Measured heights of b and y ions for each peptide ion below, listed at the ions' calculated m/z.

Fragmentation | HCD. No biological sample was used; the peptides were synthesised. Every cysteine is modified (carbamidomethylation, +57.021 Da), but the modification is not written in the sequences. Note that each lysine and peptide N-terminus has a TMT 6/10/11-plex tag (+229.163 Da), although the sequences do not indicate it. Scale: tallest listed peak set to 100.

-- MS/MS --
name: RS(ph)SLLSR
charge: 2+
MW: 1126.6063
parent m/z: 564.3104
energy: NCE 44
MZ           Height       ion
175.119      100          y1
262.151      15           y2
375.235      9            y3
377.197      5            b4^2
386.271      24           b1
433.739      3            b5^2
488.319      7            y4
575.351      22           y5
866.470      2            b5

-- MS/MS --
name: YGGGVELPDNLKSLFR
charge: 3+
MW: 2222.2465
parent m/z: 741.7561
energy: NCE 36
MZ           Height       ion
175.119      27           y1
322.187      4            y2
393.234      14           b1
435.271      3            y3
440.284      3            y5^2
450.255      6            b2
496.826      5            y6^2
507.276      3            b3
522.303      8            y4
553.848      100          y7^2
564.298      17           b4
611.361      3            y8^2
659.888      37           y9^2
663.366      26           b5
716.430      27           y10^2
780.951      6            y11^2
792.409      69           b6
830.485      2            y12^2
851.482      10           b12^2
858.996      5            y13^2
879.561      5            y5
887.507      9            y14^2
894.998      11           b13^2
905.493      34           b7
916.017      34           y15^2
951.540      12           b14^2
992.645      2            y6
1025.075     22           b15^2
1106.688     10           y7
1117.573     34           b9
1221.715     6            y8
1231.616     4            b10
1318.768     43           y9
1431.852     4            y10
1560.895     6            y11

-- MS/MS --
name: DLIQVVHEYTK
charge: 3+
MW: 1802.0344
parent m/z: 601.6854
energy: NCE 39
MZ           Height       ion
345.197      11           b1
376.276      27           y1
453.748      33           y5^2
458.281      34           b2
477.323      40           y2
503.282      3            y6^2
517.813      16           b7^2
571.365      53           b3
582.335      15           b8^2
640.387      75           y3
663.866      2            b9^2
699.424      100          b4
769.429      61           y4
798.492      70           b5
897.561      41           b6
906.488      31           y5
1005.557     5            y6
1104.625     1            y7

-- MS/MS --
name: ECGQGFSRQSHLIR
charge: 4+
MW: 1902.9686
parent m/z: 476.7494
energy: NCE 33
MZ           Height       ion
175.119      23           y1
269.677      5            y4^2
288.203      11           y2
359.213      16           b1
400.891      8            y10^3
401.287      25           y3
498.789      19           y8^2
519.243      22           b2
538.346      5            y4
572.323      20           y9^2
576.265      27           b3
600.833      100          y10^2
664.863      8            y11^2
683.822      10           b10^2
693.373      6            y12^2
704.323      4            b4
753.437      3            y6
761.345      5            b5

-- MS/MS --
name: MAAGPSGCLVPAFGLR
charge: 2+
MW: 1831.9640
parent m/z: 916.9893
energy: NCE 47
MZ           Height       ion
175.119      43           y1
288.203      4            y2
361.211      100          b1
432.248      71           b2
492.293      6            y4
503.285      37           b3
560.306      36           b4
563.330      3            y5
660.383      21           y6
744.391      5            b6
759.451      4            y7
801.413      9            b7
872.535      3            y8
961.443      11           b8
1032.566     1            y9
1074.527     3            b9
1089.587     2            y10
1173.596     1            b10
1273.672     1            y12
1330.694     3            y13
1401.731     1            y14
1472.768     1            y15

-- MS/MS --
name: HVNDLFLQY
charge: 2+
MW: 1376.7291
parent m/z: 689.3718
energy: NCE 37
MZ           Height       ion
182.081      6            y1
310.140      3            y2
348.187      100          b4^2
367.229      16           b1
404.729      14           b5^2
466.298      11           b2
478.264      2            b6^2
580.340      5            b3
695.367      61           b4
808.451      33           b5
955.520      21           b6
1068.604     3            b7

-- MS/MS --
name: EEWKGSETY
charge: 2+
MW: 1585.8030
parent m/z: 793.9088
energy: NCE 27
MZ           Height       ion
283.129      5            y2
359.213      24           b1
488.255      34           b2
516.300      28           b4^2
544.811      8            b5^2
588.327      17           b6^2
652.848      100          b7^2
674.335      12           b3
703.372      59           b8^2
913.483      16           y6
1099.562     36           y7
1228.605     18           y8

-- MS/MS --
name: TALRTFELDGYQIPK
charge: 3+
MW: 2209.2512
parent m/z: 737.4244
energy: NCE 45
MZ           Height       ion
237.168      3            y2^2
331.218      13           b1
336.224      5            b4^2
376.276      51           y1
402.255      14           b2
460.282      1            b6^2
473.328      100          y2
515.339      14           b3
524.803      10           b7^2
581.345      2            b8^2
586.413      5            y3
638.859      31           b9^2
667.369      15           b10^2
671.440      3            b4
714.471      1            y4
748.901      4            b11^2
812.930      4            b12^2
848.467      1            y12^2
919.556      2            b6
934.556      2            y6
1048.599     7            b7
1049.583     5            y7
1161.683     2            b8
1162.667     2            y8
1276.710     18           b9
1333.731     6            b10
1496.795     2            b11